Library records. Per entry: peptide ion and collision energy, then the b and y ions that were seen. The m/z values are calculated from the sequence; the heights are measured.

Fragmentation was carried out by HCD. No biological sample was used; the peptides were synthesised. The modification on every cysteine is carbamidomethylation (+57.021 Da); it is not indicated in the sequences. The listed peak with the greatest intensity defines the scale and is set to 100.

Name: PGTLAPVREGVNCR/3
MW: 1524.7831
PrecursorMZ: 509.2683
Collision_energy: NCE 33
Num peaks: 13
155.081 13 b2
175.119 3 y1
256.129 9 b3
369.213 2 b4
440.250 1 b5
449.193 1 y3
543.777 32 y9 2+
579.296 41 y10 2+
605.282 3 y5
635.838 28 y11 2+
686.362 38 y12 2+
714.872 100 y13 2+
734.325 3 y6

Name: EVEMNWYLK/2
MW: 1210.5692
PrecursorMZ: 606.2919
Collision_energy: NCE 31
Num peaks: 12
147.113 42 y1
229.118 22 b2
260.197 31 y2
358.161 5 b3
362.195 1 y5 2+
423.260 46 y3
427.715 2 y6 2+
609.340 35 y4
723.382 58 y5
854.423 62 y6
983.466 100 y7
1082.534 2 y8

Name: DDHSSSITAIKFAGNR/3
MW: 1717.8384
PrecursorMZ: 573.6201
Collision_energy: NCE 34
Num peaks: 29
175.119 19 y1
231.061 3 b2
289.162 1 y2
346.183 14 y3
346.696 22 y6 2+
368.120 17 b3
403.238 6 y7 2+
417.220 34 y4
422.178 5 b8 2+
438.756 3 y8 2+
455.152 8 b4
457.696 2 b9 2+
489.280 7 y9 2+
542.184 4 b5
545.822 2 y10 2+
564.289 100 y5
589.338 4 y11 2+
629.216 9 b6
632.854 8 y12 2+
651.820 2 b12 2+
676.370 20 y13 2+
692.384 42 y6
742.300 5 b7
805.468 9 y7
843.348 5 b8
876.505 6 y8
914.385 9 b9
977.553 6 y9
1027.469 4 b10

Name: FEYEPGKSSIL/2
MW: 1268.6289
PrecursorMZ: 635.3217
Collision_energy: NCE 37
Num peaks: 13
132.102 11 y1
245.186 3 y2
277.118 100 b2
351.213 8 y7 2+
440.182 11 b3
547.345 7 y5
569.224 3 b4
604.366 7 y6
701.419 69 y7
830.462 3 y8
938.425 1 b8
993.525 2 y9
1025.457 2 b9

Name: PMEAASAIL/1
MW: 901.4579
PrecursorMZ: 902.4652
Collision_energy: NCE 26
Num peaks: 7
229.101 15 b2
358.143 39 b3
429.180 57 b4
500.217 62 b5
587.249 33 b6
658.286 100 b7
771.371 88 b8